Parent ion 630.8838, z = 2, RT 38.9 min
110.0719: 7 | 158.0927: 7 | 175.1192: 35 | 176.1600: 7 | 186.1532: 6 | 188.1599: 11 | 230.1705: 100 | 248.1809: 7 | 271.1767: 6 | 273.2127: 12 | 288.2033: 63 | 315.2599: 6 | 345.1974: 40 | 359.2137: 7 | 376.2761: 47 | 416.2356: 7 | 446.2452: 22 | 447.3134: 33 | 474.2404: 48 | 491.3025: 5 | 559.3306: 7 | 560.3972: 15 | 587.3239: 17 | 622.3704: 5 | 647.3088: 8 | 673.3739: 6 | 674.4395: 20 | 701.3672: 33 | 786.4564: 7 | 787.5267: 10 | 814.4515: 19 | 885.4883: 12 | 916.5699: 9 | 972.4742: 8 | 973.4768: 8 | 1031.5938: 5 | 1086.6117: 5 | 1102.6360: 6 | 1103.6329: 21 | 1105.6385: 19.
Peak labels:
m/z 376.28: y1
m/z 447.31: y2
m/z 560.40: y3
m/z 674.44: y4
m/z 787.53: y5
m/z 916.57: y6
m/z 345.20: b1
m/z 474.24: b2
m/z 587.32: b3
m/z 701.37: b4
m/z 814.45: b5
m/z 885.49: b6
m/z 446.25: a2
m/z 559.33: a3
m/z 673.37: a4
m/z 786.46: a5
m/z 622.37: p-NH3(2+)
m/z 230.17: cleaved tag
Candidate: (tmt)-DEINLAK(tmt), 0.99
Mods: a TMT 6/10/11-plex tag on the N-terminus and a TMT 6/10/11-plex tag on K7
Formula: C50[13C]8H99N11[15N]2O17
Mass error: +3.1 ppm
Source protein: Stromal interaction molecule 1 (Stim1, P70302)
Location: 288-294
Species: Mus musculus
Precursor neutral mass: 1259.753 Da
Stretches of unproven order: none

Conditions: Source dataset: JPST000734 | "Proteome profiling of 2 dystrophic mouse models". Origin (species): Mus musculus. The sample: strain: C57BL/6 background; material: tibialis anterior muscle; health: mixed: healthy and Duchenne muscular dystrophy models; time: 16 weeks of age; multiplexed genotypes: wild type, mdx, mdx52 (3 mice each); fraction: IEF fraction 34. The proteins were cleaved with trypsin. Fragmentation: HCD; instrument: Q Exactive.